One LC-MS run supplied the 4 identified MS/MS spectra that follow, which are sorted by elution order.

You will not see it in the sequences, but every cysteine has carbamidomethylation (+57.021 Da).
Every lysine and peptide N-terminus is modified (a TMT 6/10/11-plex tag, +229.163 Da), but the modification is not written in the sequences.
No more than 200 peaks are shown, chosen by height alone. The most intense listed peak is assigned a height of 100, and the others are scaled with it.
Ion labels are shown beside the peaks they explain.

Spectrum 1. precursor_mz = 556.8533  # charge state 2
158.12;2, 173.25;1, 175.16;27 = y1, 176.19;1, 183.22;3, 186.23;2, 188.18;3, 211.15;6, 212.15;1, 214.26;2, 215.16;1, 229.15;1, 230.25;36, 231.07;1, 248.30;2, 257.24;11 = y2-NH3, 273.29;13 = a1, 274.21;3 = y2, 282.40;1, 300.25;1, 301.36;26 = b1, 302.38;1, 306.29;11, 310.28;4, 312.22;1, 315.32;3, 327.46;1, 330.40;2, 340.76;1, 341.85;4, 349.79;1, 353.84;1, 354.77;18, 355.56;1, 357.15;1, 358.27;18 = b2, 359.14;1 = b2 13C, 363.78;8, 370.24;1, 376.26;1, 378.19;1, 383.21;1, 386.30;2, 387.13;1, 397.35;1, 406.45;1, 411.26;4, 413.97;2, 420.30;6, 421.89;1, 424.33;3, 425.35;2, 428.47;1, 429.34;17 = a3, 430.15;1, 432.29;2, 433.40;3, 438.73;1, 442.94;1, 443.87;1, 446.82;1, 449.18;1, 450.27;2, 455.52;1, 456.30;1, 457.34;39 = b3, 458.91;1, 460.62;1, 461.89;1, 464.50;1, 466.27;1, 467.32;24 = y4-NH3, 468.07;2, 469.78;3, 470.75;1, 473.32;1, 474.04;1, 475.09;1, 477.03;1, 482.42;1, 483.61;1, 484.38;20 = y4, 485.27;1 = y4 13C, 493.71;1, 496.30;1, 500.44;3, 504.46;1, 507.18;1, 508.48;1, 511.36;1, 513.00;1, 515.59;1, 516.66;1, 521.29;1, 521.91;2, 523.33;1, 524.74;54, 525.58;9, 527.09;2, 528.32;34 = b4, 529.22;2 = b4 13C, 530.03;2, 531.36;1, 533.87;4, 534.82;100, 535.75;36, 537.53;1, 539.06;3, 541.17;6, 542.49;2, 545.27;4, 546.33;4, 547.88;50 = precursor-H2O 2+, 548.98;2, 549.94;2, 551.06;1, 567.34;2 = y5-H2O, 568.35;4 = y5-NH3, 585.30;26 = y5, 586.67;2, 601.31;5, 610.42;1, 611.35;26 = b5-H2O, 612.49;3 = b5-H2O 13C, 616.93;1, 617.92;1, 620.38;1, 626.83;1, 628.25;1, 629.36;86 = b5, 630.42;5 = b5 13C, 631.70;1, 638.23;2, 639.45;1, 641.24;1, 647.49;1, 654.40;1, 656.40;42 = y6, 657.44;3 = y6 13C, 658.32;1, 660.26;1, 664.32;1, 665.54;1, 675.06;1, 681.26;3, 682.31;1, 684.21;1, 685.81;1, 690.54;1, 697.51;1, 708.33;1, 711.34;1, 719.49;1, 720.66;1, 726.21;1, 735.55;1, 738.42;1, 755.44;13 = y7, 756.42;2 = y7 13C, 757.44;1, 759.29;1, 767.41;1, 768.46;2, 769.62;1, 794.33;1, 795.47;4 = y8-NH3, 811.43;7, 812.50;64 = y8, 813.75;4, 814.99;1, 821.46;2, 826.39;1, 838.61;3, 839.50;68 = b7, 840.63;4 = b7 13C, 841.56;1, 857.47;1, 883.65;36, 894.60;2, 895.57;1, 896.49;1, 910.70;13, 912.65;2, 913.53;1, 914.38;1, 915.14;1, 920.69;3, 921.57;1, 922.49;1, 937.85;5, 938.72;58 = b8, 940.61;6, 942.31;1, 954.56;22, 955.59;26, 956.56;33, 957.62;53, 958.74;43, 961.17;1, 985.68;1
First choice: AGVATPLVR [near certain]

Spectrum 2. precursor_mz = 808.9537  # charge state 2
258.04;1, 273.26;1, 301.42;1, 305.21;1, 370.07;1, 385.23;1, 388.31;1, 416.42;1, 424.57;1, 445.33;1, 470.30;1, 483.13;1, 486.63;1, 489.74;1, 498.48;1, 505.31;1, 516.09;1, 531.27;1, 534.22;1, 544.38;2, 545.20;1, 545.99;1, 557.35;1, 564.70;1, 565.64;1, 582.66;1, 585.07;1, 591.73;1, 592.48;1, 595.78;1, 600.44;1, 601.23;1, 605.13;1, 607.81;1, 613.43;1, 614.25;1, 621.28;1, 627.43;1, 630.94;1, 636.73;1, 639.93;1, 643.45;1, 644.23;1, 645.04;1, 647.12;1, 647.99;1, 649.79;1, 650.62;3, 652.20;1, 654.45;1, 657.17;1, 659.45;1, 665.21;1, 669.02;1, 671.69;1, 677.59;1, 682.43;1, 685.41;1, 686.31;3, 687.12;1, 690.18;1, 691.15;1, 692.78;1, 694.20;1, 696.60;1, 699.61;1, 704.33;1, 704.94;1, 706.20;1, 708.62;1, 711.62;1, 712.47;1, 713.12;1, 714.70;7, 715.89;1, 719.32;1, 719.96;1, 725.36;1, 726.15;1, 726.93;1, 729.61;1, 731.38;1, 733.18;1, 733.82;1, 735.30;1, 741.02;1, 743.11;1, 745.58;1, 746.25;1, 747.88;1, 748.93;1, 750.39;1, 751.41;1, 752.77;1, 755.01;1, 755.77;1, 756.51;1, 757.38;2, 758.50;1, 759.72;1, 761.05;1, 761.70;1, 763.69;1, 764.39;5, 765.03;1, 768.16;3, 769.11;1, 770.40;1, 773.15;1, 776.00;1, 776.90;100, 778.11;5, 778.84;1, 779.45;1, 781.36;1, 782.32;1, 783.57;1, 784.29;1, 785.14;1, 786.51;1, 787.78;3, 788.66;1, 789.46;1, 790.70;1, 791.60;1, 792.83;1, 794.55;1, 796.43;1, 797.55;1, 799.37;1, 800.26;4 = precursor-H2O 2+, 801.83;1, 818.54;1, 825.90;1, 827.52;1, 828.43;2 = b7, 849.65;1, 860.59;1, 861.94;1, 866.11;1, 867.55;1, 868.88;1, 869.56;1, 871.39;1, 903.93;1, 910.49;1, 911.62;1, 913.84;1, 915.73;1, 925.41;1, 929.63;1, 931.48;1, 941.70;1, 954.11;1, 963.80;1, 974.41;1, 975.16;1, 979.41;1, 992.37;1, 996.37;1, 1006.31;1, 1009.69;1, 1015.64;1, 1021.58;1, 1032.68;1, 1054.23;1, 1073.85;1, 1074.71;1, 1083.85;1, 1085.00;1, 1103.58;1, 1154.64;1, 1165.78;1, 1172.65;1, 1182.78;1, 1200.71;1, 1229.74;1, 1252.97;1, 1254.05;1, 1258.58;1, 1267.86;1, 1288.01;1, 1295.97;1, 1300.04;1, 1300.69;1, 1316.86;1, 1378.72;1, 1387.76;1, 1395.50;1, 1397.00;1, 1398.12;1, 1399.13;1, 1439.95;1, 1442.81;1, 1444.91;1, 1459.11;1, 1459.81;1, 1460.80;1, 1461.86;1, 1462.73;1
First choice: ASGVVNAPASVIM(ox)R [very likely]

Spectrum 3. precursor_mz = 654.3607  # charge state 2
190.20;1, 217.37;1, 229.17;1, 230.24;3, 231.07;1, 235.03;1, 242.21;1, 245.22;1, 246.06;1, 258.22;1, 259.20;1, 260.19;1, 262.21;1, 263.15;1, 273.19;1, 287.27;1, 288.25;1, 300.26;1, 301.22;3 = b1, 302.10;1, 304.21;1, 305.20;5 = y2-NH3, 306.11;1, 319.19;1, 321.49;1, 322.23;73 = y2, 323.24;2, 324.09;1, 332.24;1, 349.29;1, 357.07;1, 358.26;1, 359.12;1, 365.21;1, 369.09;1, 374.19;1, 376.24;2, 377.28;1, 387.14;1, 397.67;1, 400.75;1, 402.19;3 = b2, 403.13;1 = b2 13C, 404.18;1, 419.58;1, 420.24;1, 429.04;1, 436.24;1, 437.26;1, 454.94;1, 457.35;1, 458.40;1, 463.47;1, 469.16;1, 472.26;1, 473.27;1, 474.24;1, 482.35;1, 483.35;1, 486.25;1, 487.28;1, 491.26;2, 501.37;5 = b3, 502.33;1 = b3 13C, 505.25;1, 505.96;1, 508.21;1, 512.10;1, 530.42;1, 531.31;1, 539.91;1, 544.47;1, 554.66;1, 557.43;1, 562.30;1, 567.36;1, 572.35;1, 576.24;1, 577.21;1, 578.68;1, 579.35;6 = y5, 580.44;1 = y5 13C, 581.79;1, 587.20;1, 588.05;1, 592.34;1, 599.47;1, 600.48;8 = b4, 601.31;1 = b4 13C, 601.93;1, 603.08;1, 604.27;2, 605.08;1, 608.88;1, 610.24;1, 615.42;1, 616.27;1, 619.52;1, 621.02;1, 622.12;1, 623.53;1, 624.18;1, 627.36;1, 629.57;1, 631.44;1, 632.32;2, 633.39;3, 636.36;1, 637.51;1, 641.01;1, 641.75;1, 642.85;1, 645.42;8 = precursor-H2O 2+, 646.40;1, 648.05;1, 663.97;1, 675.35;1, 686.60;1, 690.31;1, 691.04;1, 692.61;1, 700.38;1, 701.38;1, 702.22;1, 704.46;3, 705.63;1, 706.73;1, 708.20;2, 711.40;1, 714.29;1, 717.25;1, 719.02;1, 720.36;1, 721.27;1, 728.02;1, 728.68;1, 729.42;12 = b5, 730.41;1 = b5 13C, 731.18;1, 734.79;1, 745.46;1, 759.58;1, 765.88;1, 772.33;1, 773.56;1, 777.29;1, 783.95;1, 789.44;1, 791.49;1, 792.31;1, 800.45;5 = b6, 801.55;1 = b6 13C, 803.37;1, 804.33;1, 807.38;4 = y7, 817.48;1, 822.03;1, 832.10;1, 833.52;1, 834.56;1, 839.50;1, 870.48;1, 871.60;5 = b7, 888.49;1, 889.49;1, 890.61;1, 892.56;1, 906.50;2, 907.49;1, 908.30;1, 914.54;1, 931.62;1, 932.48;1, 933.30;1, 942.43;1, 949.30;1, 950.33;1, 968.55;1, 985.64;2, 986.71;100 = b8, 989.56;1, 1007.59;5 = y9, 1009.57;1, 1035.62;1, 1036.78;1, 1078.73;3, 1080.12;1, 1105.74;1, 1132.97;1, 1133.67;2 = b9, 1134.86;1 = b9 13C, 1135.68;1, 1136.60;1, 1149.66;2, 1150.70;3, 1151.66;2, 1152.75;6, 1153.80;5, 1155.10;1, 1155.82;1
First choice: ATVVEAADFR [near certain]

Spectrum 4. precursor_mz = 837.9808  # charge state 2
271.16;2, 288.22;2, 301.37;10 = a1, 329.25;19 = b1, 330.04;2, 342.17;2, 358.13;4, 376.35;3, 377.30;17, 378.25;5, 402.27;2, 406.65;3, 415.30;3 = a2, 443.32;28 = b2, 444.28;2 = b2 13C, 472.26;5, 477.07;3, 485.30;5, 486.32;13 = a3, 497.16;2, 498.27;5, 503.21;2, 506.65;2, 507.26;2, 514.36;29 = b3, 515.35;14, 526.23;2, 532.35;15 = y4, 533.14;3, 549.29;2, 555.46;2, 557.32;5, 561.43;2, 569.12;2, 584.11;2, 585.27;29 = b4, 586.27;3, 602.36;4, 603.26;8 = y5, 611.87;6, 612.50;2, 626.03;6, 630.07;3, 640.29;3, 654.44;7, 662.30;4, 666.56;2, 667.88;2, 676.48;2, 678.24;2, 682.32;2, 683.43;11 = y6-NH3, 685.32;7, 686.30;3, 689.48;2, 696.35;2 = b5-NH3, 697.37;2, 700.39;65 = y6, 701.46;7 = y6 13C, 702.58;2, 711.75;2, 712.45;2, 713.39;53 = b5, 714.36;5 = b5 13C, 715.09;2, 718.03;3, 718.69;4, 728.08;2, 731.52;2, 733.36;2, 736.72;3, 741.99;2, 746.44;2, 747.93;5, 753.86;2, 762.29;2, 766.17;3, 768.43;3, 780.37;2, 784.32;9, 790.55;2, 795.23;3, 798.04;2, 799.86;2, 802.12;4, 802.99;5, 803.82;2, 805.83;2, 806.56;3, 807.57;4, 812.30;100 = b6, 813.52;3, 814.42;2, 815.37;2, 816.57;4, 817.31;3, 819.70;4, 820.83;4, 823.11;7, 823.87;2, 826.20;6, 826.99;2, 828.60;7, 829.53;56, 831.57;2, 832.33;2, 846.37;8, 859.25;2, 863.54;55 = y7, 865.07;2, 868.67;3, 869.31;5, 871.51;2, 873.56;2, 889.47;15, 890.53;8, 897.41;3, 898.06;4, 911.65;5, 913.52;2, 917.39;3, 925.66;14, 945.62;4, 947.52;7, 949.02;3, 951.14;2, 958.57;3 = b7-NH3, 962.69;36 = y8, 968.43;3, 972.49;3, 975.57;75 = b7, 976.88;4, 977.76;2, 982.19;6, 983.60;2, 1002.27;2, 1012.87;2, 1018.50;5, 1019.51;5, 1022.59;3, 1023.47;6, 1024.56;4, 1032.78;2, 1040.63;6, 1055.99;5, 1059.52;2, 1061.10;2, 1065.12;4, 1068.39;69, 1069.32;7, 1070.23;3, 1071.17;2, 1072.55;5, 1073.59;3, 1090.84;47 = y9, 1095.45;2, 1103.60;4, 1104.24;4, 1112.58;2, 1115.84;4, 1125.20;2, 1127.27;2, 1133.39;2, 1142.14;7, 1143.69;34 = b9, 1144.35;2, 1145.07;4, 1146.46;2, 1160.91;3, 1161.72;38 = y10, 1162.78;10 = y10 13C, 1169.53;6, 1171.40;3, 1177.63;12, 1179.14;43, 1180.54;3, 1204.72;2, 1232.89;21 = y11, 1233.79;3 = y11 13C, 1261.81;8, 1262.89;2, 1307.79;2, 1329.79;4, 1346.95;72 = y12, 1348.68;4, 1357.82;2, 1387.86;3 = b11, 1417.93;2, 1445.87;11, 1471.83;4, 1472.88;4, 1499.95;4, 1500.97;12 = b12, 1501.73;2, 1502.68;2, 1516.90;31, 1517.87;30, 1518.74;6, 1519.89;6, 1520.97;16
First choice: VNAAQVYPAPFLR [near certain]

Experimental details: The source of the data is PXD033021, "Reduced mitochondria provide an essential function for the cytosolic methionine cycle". Organism: Paratrimastix pyriformis. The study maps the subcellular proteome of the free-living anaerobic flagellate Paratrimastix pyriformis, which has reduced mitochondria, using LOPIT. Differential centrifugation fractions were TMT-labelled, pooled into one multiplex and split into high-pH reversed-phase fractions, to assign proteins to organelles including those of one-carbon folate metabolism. Experimental condition: material: cells; tmt channels: differential centrifugation subcellular fractions (LOPIT). Digestion was done with trypsin. The instrument was Orbitrap Fusion, and the fragmentation method was CID. Fragment masses are of low resolution, good to about 0.5 m/z.